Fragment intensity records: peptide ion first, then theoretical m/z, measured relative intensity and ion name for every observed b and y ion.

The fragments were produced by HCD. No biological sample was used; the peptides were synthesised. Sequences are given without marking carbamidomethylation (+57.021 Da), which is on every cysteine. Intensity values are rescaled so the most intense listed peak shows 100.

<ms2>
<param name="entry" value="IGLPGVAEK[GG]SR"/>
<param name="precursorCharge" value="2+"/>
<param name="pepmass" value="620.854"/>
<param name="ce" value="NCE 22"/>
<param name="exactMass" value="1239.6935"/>
<msms>
  <Peak peak_mz="171.113" y="1" annotation="b2+"/>
  <Peak peak_mz="284.197" y="5" annotation="b3+"/>
  <Peak peak_mz="479.259" y="100" annotation="y8++"/>
  <Peak peak_mz="535.801" y="9" annotation="y9++"/>
  <Peak peak_mz="537.340" y="4" annotation="b6+"/>
  <Peak peak_mz="564.312" y="3" annotation="y10++"/>
  <Peak peak_mz="608.377" y="2" annotation="b7+"/>
  <Peak peak_mz="633.331" y="3" annotation="y4+"/>
  <Peak peak_mz="704.369" y="8" annotation="y5+"/>
  <Peak peak_mz="803.437" y="1" annotation="y6+"/>
  <Peak peak_mz="860.458" y="4" annotation="y7+"/>
  <Peak peak_mz="957.511" y="21" annotation="y8+"/>
</msms>
</ms2>

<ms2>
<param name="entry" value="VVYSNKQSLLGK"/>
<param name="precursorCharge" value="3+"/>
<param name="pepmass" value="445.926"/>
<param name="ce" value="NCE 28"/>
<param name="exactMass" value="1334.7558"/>
<msms>
  <Peak peak_mz="147.113" y="7" annotation="y1+"/>
  <Peak peak_mz="199.144" y="20" annotation="b2+"/>
  <Peak peak_mz="204.134" y="27" annotation="y2+"/>
  <Peak peak_mz="317.218" y="11" annotation="y3+"/>
  <Peak peak_mz="387.248" y="2" annotation="y7++"/>
  <Peak peak_mz="430.302" y="3" annotation="y4+"/>
  <Peak peak_mz="444.269" y="10" annotation="y8++"/>
  <Peak peak_mz="487.785" y="30" annotation="y9++"/>
  <Peak peak_mz="517.334" y="10" annotation="y5+"/>
  <Peak peak_mz="569.317" y="100" annotation="y10++"/>
  <Peak peak_mz="618.851" y="23" annotation="y11++"/>
  <Peak peak_mz="645.393" y="10" annotation="y6+"/>
  <Peak peak_mz="773.488" y="6" annotation="y7+"/>
  <Peak peak_mz="887.531" y="6" annotation="y8+"/>
  <Peak peak_mz="974.563" y="9" annotation="y9+"/>
</msms>
</ms2>

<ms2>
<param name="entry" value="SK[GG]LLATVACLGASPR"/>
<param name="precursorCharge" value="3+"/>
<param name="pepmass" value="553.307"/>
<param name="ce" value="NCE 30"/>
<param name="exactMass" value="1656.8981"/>
<msms>
  <Peak peak_mz="175.119" y="2" annotation="y1+"/>
  <Peak peak_mz="272.172" y="5" annotation="y2+"/>
  <Peak peak_mz="300.677" y="3" annotation="y6++"/>
  <Peak peak_mz="330.177" y="2" annotation="b2+"/>
  <Peak peak_mz="359.204" y="9" annotation="y3+"/>
  <Peak peak_mz="364.719" y="2" annotation="b6++"/>
  <Peak peak_mz="380.692" y="5" annotation="y7++"/>
  <Peak peak_mz="414.253" y="4" annotation="b7++"/>
  <Peak peak_mz="416.211" y="2" annotation="y8++"/>
  <Peak peak_mz="430.241" y="13" annotation="y4+"/>
  <Peak peak_mz="443.261" y="4" annotation="b3+"/>
  <Peak peak_mz="449.771" y="5" annotation="b8++"/>
  <Peak peak_mz="487.262" y="100" annotation="y5+"/>
  <Peak peak_mz="529.787" y="1" annotation="b9++"/>
  <Peak peak_mz="556.345" y="5" annotation="b4+"/>
  <Peak peak_mz="600.346" y="34" annotation="y6+"/>
  <Peak peak_mz="627.382" y="7" annotation="b5+"/>
  <Peak peak_mz="728.430" y="21" annotation="b6+"/>
  <Peak peak_mz="760.377" y="30" annotation="y7+"/>
  <Peak peak_mz="827.499" y="12" annotation="b7+"/>
  <Peak peak_mz="831.414" y="21" annotation="y8+"/>
  <Peak peak_mz="898.536" y="11" annotation="b8+"/>
  <Peak peak_mz="930.483" y="2" annotation="y9+"/>
  <Peak peak_mz="1058.566" y="8" annotation="b9+"/>
</msms>
</ms2>

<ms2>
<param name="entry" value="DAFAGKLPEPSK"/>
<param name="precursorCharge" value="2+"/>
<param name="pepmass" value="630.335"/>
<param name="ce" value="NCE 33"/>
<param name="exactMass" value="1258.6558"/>
<msms>
  <Peak peak_mz="147.113" y="26" annotation="y1+"/>
  <Peak peak_mz="187.071" y="31" annotation="b2+"/>
  <Peak peak_mz="234.145" y="17" annotation="y2+"/>
  <Peak peak_mz="331.198" y="100" annotation="y3+"/>
  <Peak peak_mz="334.140" y="56" annotation="b3+"/>
  <Peak peak_mz="399.740" y="2" annotation="y7++"/>
  <Peak peak_mz="405.177" y="13" annotation="b4+"/>
  <Peak peak_mz="428.250" y="5" annotation="y8++"/>
  <Peak peak_mz="460.240" y="4" annotation="y4+"/>
  <Peak peak_mz="462.198" y="9" annotation="b5+"/>
  <Peak peak_mz="463.769" y="19" annotation="y9++"/>
  <Peak peak_mz="537.303" y="38" annotation="y10++"/>
  <Peak peak_mz="557.293" y="77" annotation="y5+"/>
  <Peak peak_mz="572.822" y="9" annotation="y11++"/>
  <Peak peak_mz="590.293" y="5" annotation="b6+"/>
  <Peak peak_mz="670.377" y="26" annotation="y6+"/>
  <Peak peak_mz="703.377" y="28" annotation="b7+"/>
  <Peak peak_mz="798.472" y="10" annotation="y7+"/>
  <Peak peak_mz="800.430" y="2" annotation="b8+"/>
  <Peak peak_mz="855.493" y="55" annotation="y8+"/>
  <Peak peak_mz="926.531" y="46" annotation="y9+"/>
  <Peak peak_mz="929.473" y="16" annotation="b9+"/>
  <Peak peak_mz="1073.599" y="9" annotation="y10+"/>
  <Peak peak_mz="1113.557" y="2" annotation="b11+"/>
</msms>
</ms2>

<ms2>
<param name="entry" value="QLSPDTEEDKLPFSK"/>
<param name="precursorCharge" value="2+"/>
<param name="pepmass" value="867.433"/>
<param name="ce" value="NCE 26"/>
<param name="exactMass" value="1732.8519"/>
<msms>
  <Peak peak_mz="147.113" y="5" annotation="y1+"/>
  <Peak peak_mz="234.145" y="16" annotation="y2+"/>
  <Peak peak_mz="242.150" y="44" annotation="b2+"/>
  <Peak peak_mz="329.182" y="37" annotation="b3+"/>
  <Peak peak_mz="381.213" y="3" annotation="y3+"/>
  <Peak peak_mz="478.266" y="81" annotation="y4+"/>
  <Peak peak_mz="541.262" y="3" annotation="b5+"/>
  <Peak peak_mz="591.350" y="13" annotation="y5+"/>
  <Peak peak_mz="597.306" y="15" annotation="y10++"/>
  <Peak peak_mz="654.820" y="2" annotation="y11++"/>
  <Peak peak_mz="703.346" y="89" annotation="y12++"/>
  <Peak peak_mz="719.445" y="16" annotation="y6+"/>
  <Peak peak_mz="746.862" y="100" annotation="y13++"/>
  <Peak peak_mz="794.380" y="11" annotation="b14++"/>
  <Peak peak_mz="803.404" y="10" annotation="y14++"/>
  <Peak peak_mz="834.472" y="8" annotation="y7+"/>
  <Peak peak_mz="963.515" y="14" annotation="y8+"/>
  <Peak peak_mz="1092.557" y="10" annotation="y9+"/>
  <Peak peak_mz="1193.605" y="19" annotation="y10+"/>
  <Peak peak_mz="1256.600" y="17" annotation="b11+"/>
  <Peak peak_mz="1308.632" y="5" annotation="y11+"/>
  <Peak peak_mz="1405.685" y="53" annotation="y12+"/>
  <Peak peak_mz="1492.717" y="21" annotation="y13+"/>
</msms>
</ms2>

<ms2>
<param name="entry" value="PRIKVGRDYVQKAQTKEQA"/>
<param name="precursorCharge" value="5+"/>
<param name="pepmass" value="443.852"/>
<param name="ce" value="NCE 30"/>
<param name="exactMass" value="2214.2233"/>
<msms>
  <Peak peak_mz="127.584" y="2" annotation="b2++"/>
  <Peak peak_mz="218.114" y="11" annotation="y2+"/>
  <Peak peak_mz="248.174" y="68" annotation="b4++"/>
  <Peak peak_mz="254.161" y="100" annotation="b2+"/>
  <Peak peak_mz="269.849" y="4" annotation="b7+++"/>
  <Peak peak_mz="297.708" y="40" annotation="b5++"/>
  <Peak peak_mz="308.191" y="53" annotation="b8+++"/>
  <Peak peak_mz="347.156" y="4" annotation="y3+"/>
  <Peak peak_mz="352.682" y="2" annotation="y6++"/>
  <Peak peak_mz="362.545" y="17" annotation="b9+++"/>
  <Peak peak_mz="367.245" y="19" annotation="b3+"/>
  <Peak peak_mz="395.568" y="23" annotation="b10+++"/>
  <Peak peak_mz="438.254" y="64" annotation="b11+++"/>
  <Peak peak_mz="452.248" y="4" annotation="y8++"/>
  <Peak peak_mz="461.783" y="36" annotation="b8++"/>
  <Peak peak_mz="480.953" y="15" annotation="b12+++"/>
  <Peak peak_mz="495.340" y="51" annotation="b4+"/>
  <Peak peak_mz="504.632" y="19" annotation="b13+++"/>
  <Peak peak_mz="516.278" y="9" annotation="y9++"/>
  <Peak peak_mz="522.274" y="6" annotation="y13+++"/>
  <Peak peak_mz="541.281" y="43" annotation="y14+++"/>
  <Peak peak_mz="543.314" y="47" annotation="b9++"/>
  <Peak peak_mz="547.318" y="13" annotation="b14+++"/>
  <Peak peak_mz="574.304" y="43" annotation="y15+++"/>
  <Peak peak_mz="576.299" y="26" annotation="y5+"/>
  <Peak peak_mz="581.000" y="47" annotation="b15+++"/>
  <Peak peak_mz="592.849" y="66" annotation="b10++"/>
  <Peak peak_mz="623.699" y="17" annotation="b16+++"/>
  <Peak peak_mz="647.344" y="4" annotation="y11++"/>
  <Peak peak_mz="656.878" y="74" annotation="b11++"/>
  <Peak peak_mz="666.713" y="6" annotation="b17+++"/>
  <Peak peak_mz="704.357" y="13" annotation="y6+"/>
  <Peak peak_mz="720.925" y="11" annotation="b12++"/>
  <Peak peak_mz="756.444" y="4" annotation="b13++"/>
  <Peak peak_mz="775.394" y="11" annotation="y7+"/>
  <Peak peak_mz="820.473" y="4" annotation="b14++"/>
  <Peak peak_mz="870.997" y="2" annotation="b15++"/>
</msms>
</ms2>

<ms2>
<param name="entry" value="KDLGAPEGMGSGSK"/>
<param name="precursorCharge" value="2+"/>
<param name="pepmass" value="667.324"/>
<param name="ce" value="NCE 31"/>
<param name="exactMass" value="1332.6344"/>
<msms>
  <Peak peak_mz="147.113" y="7" annotation="y1+"/>
  <Peak peak_mz="234.145" y="4" annotation="y2+"/>
  <Peak peak_mz="244.129" y="19" annotation="b2+"/>
  <Peak peak_mz="291.166" y="5" annotation="y3+"/>
  <Peak peak_mz="357.213" y="10" annotation="b3+"/>
  <Peak peak_mz="378.198" y="4" annotation="y4+"/>
  <Peak peak_mz="414.235" y="3" annotation="b4+"/>
  <Peak peak_mz="425.192" y="5" annotation="y9++"/>
  <Peak peak_mz="435.220" y="13" annotation="y5+"/>
  <Peak peak_mz="460.711" y="1" annotation="y10++"/>
  <Peak peak_mz="485.272" y="30" annotation="b5+"/>
  <Peak peak_mz="566.260" y="5" annotation="y6+"/>
  <Peak peak_mz="582.325" y="1" annotation="b6+"/>
  <Peak peak_mz="623.282" y="16" annotation="y7+"/>
  <Peak peak_mz="711.367" y="4" annotation="b7+"/>
  <Peak peak_mz="752.324" y="4" annotation="y8+"/>
  <Peak peak_mz="849.377" y="100" annotation="y9+"/>
  <Peak peak_mz="899.429" y="4" annotation="b9+"/>
  <Peak peak_mz="920.414" y="12" annotation="y10+"/>
  <Peak peak_mz="956.451" y="2" annotation="b10+"/>
  <Peak peak_mz="977.436" y="29" annotation="y11+"/>
  <Peak peak_mz="1043.483" y="2" annotation="b11+"/>
  <Peak peak_mz="1090.520" y="22" annotation="y12+"/>
  <Peak peak_mz="1100.504" y="3" annotation="b12+"/>
  <Peak peak_mz="1187.536" y="5" annotation="b13+"/>
  <Peak peak_mz="1205.547" y="25" annotation="y13+"/>
</msms>
</ms2>

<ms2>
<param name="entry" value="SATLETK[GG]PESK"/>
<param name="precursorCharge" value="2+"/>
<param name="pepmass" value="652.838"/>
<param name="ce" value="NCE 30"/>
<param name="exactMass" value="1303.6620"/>
<msms>
  <Peak peak_mz="147.113" y="9" annotation="y1+"/>
  <Peak peak_mz="159.076" y="10" annotation="b2+"/>
  <Peak peak_mz="234.145" y="17" annotation="y2+"/>
  <Peak peak_mz="260.124" y="37" annotation="b3+"/>
  <Peak peak_mz="460.240" y="68" annotation="y4+"/>
  <Peak peak_mz="523.280" y="14" annotation="y8++"/>
  <Peak peak_mz="573.804" y="17" annotation="y9++"/>
  <Peak peak_mz="702.378" y="34" annotation="y5+"/>
  <Peak peak_mz="803.426" y="70" annotation="y6+"/>
  <Peak peak_mz="845.436" y="12" annotation="b7+"/>
  <Peak peak_mz="932.468" y="100" annotation="y7+"/>
  <Peak peak_mz="1045.552" y="32" annotation="y8+"/>
  <Peak peak_mz="1146.600" y="16" annotation="y9+"/>
</msms>
</ms2>

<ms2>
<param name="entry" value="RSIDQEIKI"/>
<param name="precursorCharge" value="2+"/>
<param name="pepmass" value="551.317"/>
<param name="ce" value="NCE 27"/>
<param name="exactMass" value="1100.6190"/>
<msms>
  <Peak peak_mz="132.102" y="5" annotation="y1+"/>
  <Peak peak_mz="260.197" y="40" annotation="y2+"/>
  <Peak peak_mz="300.659" y="2" annotation="b5++"/>
  <Peak peak_mz="357.224" y="2" annotation="b3+"/>
  <Peak peak_mz="365.180" y="5" annotation="b6++"/>
  <Peak peak_mz="373.281" y="11" annotation="y3+"/>
  <Peak peak_mz="472.251" y="18" annotation="b4+"/>
  <Peak peak_mz="485.769" y="3" annotation="b8++"/>
  <Peak peak_mz="600.310" y="9" annotation="b5+"/>
  <Peak peak_mz="630.382" y="6" annotation="y5+"/>
  <Peak peak_mz="729.353" y="62" annotation="b6+"/>
  <Peak peak_mz="842.437" y="100" annotation="b7+"/>
  <Peak peak_mz="970.532" y="6" annotation="b8+"/>
</msms>
</ms2>

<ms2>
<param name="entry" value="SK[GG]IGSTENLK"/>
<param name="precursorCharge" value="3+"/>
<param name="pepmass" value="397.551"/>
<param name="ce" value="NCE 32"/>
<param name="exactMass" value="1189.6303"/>
<msms>
  <Peak peak_mz="147.113" y="41" annotation="y1+"/>
  <Peak peak_mz="260.197" y="25" annotation="y2+"/>
  <Peak peak_mz="302.669" y="8" annotation="y5++"/>
  <Peak peak_mz="330.177" y="58" annotation="b2+"/>
  <Peak peak_mz="374.240" y="48" annotation="y3+"/>
  <Peak peak_mz="443.261" y="20" annotation="b3+"/>
  <Peak peak_mz="500.283" y="6" annotation="b4+"/>
  <Peak peak_mz="503.282" y="65" annotation="y4+"/>
  <Peak peak_mz="552.306" y="4" annotation="y9++"/>
  <Peak peak_mz="587.315" y="7" annotation="b5+"/>
  <Peak peak_mz="604.330" y="60" annotation="y5+"/>
  <Peak peak_mz="691.362" y="35" annotation="y6+"/>
  <Peak peak_mz="748.384" y="100" annotation="y7+"/>
  <Peak peak_mz="861.468" y="12" annotation="y8+"/>
</msms>
</ms2>

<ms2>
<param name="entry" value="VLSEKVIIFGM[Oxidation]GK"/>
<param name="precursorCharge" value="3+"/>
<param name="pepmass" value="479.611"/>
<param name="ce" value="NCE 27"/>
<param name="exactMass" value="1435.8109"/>
<msms>
  <Peak peak_mz="147.113" y="2" annotation="y1+"/>
  <Peak peak_mz="204.134" y="4" annotation="y2+"/>
  <Peak peak_mz="213.160" y="29" annotation="b2+"/>
  <Peak peak_mz="278.133" y="8" annotation="y5++"/>
  <Peak peak_mz="300.192" y="1" annotation="b3+"/>
  <Peak peak_mz="334.675" y="3" annotation="y6++"/>
  <Peak peak_mz="351.170" y="4" annotation="y3+"/>
  <Peak peak_mz="408.191" y="27" annotation="y4+"/>
  <Peak peak_mz="429.234" y="2" annotation="b4+"/>
  <Peak peak_mz="504.799" y="17" annotation="y9++"/>
  <Peak peak_mz="555.260" y="68" annotation="y5+"/>
  <Peak peak_mz="557.329" y="20" annotation="b5+"/>
  <Peak peak_mz="569.320" y="4" annotation="y10++"/>
  <Peak peak_mz="612.836" y="100" annotation="y11++"/>
  <Peak peak_mz="656.398" y="21" annotation="b6+"/>
  <Peak peak_mz="668.344" y="39" annotation="y6+"/>
  <Peak peak_mz="669.378" y="49" annotation="y12++"/>
  <Peak peak_mz="769.482" y="27" annotation="b7+"/>
  <Peak peak_mz="781.428" y="33" annotation="y7+"/>
  <Peak peak_mz="880.496" y="17" annotation="y8+"/>
  <Peak peak_mz="882.566" y="5" annotation="b8+"/>
  <Peak peak_mz="1008.591" y="3" annotation="y9+"/>
</msms>
</ms2>

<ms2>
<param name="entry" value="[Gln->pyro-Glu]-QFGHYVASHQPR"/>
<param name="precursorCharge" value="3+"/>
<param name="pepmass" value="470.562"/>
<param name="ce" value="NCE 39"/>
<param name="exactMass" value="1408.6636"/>
<msms>
  <Peak peak_mz="175.119" y="55" annotation="y1+"/>
  <Peak peak_mz="259.108" y="13" annotation="b2+"/>
  <Peak peak_mz="269.148" y="38" annotation="y4++"/>
  <Peak peak_mz="272.172" y="100" annotation="y2+"/>
  <Peak peak_mz="312.664" y="13" annotation="y5++"/>
  <Peak peak_mz="348.183" y="12" annotation="y6++"/>
  <Peak peak_mz="397.717" y="6" annotation="y7++"/>
  <Peak peak_mz="400.230" y="67" annotation="y3+"/>
  <Peak peak_mz="453.188" y="88" annotation="b4+"/>
  <Peak peak_mz="479.249" y="3" annotation="y8++"/>
  <Peak peak_mz="505.728" y="1" annotation="b9++"/>
  <Peak peak_mz="537.289" y="30" annotation="y4+"/>
  <Peak peak_mz="576.289" y="1" annotation="y10++"/>
  <Peak peak_mz="616.251" y="49" annotation="b5+"/>
  <Peak peak_mz="624.321" y="25" annotation="y5+"/>
  <Peak peak_mz="695.358" y="31" annotation="y6+"/>
  <Peak peak_mz="715.320" y="24" annotation="b6+"/>
  <Peak peak_mz="786.357" y="9" annotation="b7+"/>
  <Peak peak_mz="794.427" y="8" annotation="y7+"/>
  <Peak peak_mz="873.389" y="2" annotation="b8+"/>
  <Peak peak_mz="957.490" y="5" annotation="y8+"/>
</msms>
</ms2>

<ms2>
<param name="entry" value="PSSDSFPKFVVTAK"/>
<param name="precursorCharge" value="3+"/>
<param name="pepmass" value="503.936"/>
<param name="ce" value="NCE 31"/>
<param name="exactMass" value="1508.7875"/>
<msms>
  <Peak peak_mz="147.113" y="38" annotation="y1+"/>
  <Peak peak_mz="185.092" y="22" annotation="b2+"/>
  <Peak peak_mz="218.150" y="22" annotation="y2+"/>
  <Peak peak_mz="272.124" y="3" annotation="b3+"/>
  <Peak peak_mz="319.198" y="22" annotation="y3+"/>
  <Peak peak_mz="387.151" y="22" annotation="b4+"/>
  <Peak peak_mz="418.266" y="15" annotation="y4+"/>
  <Peak peak_mz="445.279" y="33" annotation="y8++"/>
  <Peak peak_mz="474.183" y="12" annotation="b5+"/>
  <Peak peak_mz="497.237" y="8" annotation="b9++"/>
  <Peak peak_mz="517.334" y="13" annotation="y5+"/>
  <Peak peak_mz="518.813" y="5" annotation="y9++"/>
  <Peak peak_mz="546.772" y="5" annotation="b10++"/>
  <Peak peak_mz="562.329" y="25" annotation="y10++"/>
  <Peak peak_mz="619.843" y="10" annotation="y11++"/>
  <Peak peak_mz="621.251" y="18" annotation="b6+"/>
  <Peak peak_mz="663.359" y="40" annotation="y12++"/>
  <Peak peak_mz="664.403" y="37" annotation="y6+"/>
  <Peak peak_mz="682.348" y="3" annotation="b13++"/>
  <Peak peak_mz="706.875" y="100" annotation="y13++"/>
  <Peak peak_mz="792.498" y="10" annotation="y7+"/>
  <Peak peak_mz="846.399" y="3" annotation="b8+"/>
  <Peak peak_mz="889.551" y="37" annotation="y8+"/>
  <Peak peak_mz="1036.619" y="3" annotation="y9+"/>
  <Peak peak_mz="1092.536" y="2" annotation="b10+"/>
  <Peak peak_mz="1123.651" y="2" annotation="y10+"/>
</msms>
</ms2>

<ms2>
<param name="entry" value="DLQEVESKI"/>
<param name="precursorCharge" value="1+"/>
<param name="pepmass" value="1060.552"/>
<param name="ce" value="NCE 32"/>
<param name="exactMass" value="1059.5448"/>
<msms>
  <Peak peak_mz="229.118" y="21" annotation="b2+"/>
  <Peak peak_mz="260.197" y="20" annotation="y2+"/>
  <Peak peak_mz="347.229" y="22" annotation="y3+"/>
  <Peak peak_mz="357.177" y="61" annotation="b3+"/>
  <Peak peak_mz="476.271" y="19" annotation="y4+"/>
  <Peak peak_mz="486.219" y="100" annotation="b4+"/>
  <Peak peak_mz="575.340" y="19" annotation="y5+"/>
  <Peak peak_mz="585.288" y="26" annotation="b5+"/>
  <Peak peak_mz="704.383" y="15" annotation="y6+"/>
  <Peak peak_mz="714.330" y="18" annotation="b6+"/>
</msms>
</ms2>